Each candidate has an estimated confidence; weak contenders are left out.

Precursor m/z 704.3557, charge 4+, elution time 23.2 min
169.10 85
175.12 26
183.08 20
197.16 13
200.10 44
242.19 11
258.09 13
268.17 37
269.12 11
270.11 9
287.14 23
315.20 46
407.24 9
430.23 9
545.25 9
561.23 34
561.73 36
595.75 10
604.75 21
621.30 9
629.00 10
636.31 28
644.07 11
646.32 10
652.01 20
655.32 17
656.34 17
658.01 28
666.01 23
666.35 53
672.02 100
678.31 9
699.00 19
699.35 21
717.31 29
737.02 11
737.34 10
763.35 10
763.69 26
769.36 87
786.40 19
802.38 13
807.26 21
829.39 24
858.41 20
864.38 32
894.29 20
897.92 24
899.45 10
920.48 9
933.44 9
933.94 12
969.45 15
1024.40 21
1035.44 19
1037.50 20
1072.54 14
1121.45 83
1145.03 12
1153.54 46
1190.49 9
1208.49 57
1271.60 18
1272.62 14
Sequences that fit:
1. KIPAVPNGTAAHGEAEPHGGHSGPELQR (confidence 90%)
Monoisotopic mass: 2813.3957 Da
Explained intensity: 28%
Bond coverage: 12 of 27
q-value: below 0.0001
Protein's organism: Mus musculus
Measured neutral mass: 2813.394 Da
Order not shown by the fragments: K1-I2, P3-A4, G8-A10, G13-E16, P17-H18, G19-H21, S22-Q27
Ions assigned:
* 175.12 = y1 +R
* 786.40 = y7
* 1037.50 = y10 +GGH
* 636.31 = y12^2 +PH
* 829.39 = y16^2
* 897.92 = y17^2 +H
* 933.44 = y18^2 +A
* 699.00 = y21^3 +GTA
* 737.02 = y22^3 +N
* 1153.54 = y23^2 +P
* 769.36 = y23^3
* 802.38 = y24^3 +V
* 858.41 = y26^3 +PA
* 644.07 = y26^4
* 242.19 = b2 +KI
* 1145.03 = y23-NH3^2
* 268.17 = internal-PAV
* 269.12 = internal-PNG
* 933.94 = y18^2 iso1
Probably mixed in: AQSPC(+57.02)FGDDDPAK (2+), giving b2 200.10, b3 287.14, y3 315.20, y4 430.23, y5 545.25, y7 717.31, y8 864.38, y9 1024.40, y10 1121.45, y11 1208.49

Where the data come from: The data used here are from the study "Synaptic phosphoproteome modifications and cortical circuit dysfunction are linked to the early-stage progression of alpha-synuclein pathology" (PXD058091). The biological source of the sample is Mus musculus. Recorded for this sample: strain: C57; material: sensorimotor cortex homogenate; treatment: alpha-synuclein preformed fibrils; time: 3 months post-injection; extract: phosphopeptide enrichment (PolyMAC). Digestion: trypsin. Fragmentation: HCD; instrument: Orbitrap Fusion Lumos.